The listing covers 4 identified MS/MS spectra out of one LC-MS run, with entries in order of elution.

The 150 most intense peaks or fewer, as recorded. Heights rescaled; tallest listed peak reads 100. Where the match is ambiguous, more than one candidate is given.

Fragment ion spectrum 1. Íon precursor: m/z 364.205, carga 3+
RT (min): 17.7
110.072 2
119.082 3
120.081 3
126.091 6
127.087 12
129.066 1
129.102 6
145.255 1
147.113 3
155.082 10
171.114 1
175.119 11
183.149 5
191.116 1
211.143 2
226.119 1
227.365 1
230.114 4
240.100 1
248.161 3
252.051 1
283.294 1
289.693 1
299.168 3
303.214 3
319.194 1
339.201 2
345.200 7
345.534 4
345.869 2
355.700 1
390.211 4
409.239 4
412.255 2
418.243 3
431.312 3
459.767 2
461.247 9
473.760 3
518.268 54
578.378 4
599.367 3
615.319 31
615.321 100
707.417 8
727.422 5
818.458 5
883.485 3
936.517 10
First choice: GPTQEFKKR
Posterior probability: 99%
Next best: none found
Modifications: none
Molecular formula: C48H79N15O14
Bond coverage: 8 of 8
Precursor neutral mass: 1089.593 Da
Marked peaks: 175.119: y(1), 303.214: y(2), 431.312: y(3), 578.378: y(4), 289.693: y(4)++, 707.417: y(5), 418.243: y(6)++, 345.200: y(8)+++, 155.082: b(2), 818.458: y(6)-NH3, 409.239: y(6)-H2O++, 127.087: a(2), 120.081: Imm-F, 345.534: y(8)+++ isotope, 345.869: y(8)+++ 2nd isotope
Likely co-fragmented peptide: IPGATNR/2 at m/z 364.71, with 211.143: b(2), 339.201: b(4), 390.211: y(3), 461.247: y(4), 518.268: y(5), 615.321: y(6)

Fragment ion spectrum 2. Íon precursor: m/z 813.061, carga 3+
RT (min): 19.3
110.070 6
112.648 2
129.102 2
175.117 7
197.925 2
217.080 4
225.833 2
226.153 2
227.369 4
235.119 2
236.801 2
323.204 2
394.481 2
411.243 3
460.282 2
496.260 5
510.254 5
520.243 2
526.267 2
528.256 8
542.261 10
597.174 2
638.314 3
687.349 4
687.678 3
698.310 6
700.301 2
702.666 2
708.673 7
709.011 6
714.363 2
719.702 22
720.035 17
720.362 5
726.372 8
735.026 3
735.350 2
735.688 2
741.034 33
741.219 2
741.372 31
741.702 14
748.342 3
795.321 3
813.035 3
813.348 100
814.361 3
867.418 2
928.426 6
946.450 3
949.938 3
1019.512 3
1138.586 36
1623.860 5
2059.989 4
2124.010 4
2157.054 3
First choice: TDPPKTHM(ox)THHPISDHEATLR
Posterior probability: 90%
Next best: none found
Modifications: oxidation on M8
Molecular formula: C103H161N33O34S
Bond coverage: 9 of 20
Precursor neutral mass: 2436.161 Da
Marked peaks: 175.117: y(1), 460.282: y(4), 726.372: y(6), 928.426: y(8), 1138.586: y(10), 638.314: y(11)++, 949.938: y(16)++, 2124.010: y(18), 708.673: y(18)+++, 217.080: b(2), 2157.054: y(19)-CH4SO, 323.204: internal-PPK, 110.070: Imm-H, 709.011: y(18)+++ isotope

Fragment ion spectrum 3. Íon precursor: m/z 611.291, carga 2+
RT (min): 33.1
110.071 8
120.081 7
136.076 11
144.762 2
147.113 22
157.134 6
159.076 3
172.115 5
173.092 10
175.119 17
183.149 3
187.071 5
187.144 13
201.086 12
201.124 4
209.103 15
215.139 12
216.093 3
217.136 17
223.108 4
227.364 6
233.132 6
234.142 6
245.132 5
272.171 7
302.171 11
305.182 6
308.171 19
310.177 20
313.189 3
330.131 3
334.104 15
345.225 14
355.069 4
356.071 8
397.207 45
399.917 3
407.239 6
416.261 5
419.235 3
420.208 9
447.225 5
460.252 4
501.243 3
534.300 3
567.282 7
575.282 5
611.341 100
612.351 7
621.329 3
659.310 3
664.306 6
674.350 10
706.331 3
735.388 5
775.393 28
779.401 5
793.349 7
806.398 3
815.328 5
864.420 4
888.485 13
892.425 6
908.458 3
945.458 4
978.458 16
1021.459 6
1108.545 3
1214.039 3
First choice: DAM(ox)ITVDDGIR
Posterior probability: 99%
Next best: none found
Modifications: oxidation on M3
Molecular formula: C49H84N14O20S
Bond coverage: 8 of 10
Precursor neutral mass: 1220.567 Da
Marked peaks: 175.119: y(1), 345.225: y(3), 460.252: y(4), 575.282: y(5), 674.350: y(6), 775.393: y(7), 888.485: y(8), 187.071: b(2), 334.104: b(3), 159.076: a(2), 330.131: internal-VDD

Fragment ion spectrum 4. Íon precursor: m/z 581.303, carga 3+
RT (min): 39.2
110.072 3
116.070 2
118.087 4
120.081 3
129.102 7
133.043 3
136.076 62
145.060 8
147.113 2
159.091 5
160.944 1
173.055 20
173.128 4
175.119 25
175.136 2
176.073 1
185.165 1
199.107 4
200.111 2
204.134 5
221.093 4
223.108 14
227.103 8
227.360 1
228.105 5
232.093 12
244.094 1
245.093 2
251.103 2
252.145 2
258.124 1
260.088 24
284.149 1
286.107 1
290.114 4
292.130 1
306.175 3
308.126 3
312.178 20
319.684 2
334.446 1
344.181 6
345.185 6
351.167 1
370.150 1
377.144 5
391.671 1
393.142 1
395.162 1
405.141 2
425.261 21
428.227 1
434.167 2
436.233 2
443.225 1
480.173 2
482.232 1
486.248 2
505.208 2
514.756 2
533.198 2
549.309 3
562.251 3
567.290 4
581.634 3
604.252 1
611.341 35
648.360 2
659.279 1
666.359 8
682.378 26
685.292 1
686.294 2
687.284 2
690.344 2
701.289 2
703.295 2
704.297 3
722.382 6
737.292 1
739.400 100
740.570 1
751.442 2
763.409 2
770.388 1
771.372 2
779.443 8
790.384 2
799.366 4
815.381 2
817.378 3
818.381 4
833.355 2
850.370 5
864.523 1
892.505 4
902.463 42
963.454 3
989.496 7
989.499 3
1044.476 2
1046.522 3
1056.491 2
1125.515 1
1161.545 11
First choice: (pyro)-QGIREVILC(cam)KDQDGK
Posterior probability: 90%
Next best: none found
Modifications: cyclisation to pyroglutamate on the N-terminus and carbamidomethylation on C9
Molecular formula: C73H124N22O25S
Bond coverage: 8 of 14
Precursor neutral mass: 1740.887 Da
Marked peaks: 147.113: y(1), 204.134: y(2), 562.251: y(5), 690.344: y(6), 850.370: y(7), 963.454: y(8), 482.232: y(8)++, 567.290: b(5), 284.149: b(5)++, 666.359: b(6), 779.443: b(7), 129.102: y(1)-H2O, 833.355: y(7)-NH3, 133.043: Imm-C(cam)

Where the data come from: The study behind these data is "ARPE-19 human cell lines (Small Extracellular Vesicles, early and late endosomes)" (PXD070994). Organism(s): Homo sapiens. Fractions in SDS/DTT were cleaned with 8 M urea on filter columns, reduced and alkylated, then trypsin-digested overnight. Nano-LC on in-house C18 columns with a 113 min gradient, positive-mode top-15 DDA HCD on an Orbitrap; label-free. The sample: strain: ARPE-19; material: small extracellular vesicles. The digesting enzyme was trypsin. Note that the instrument was Q Exactive HF.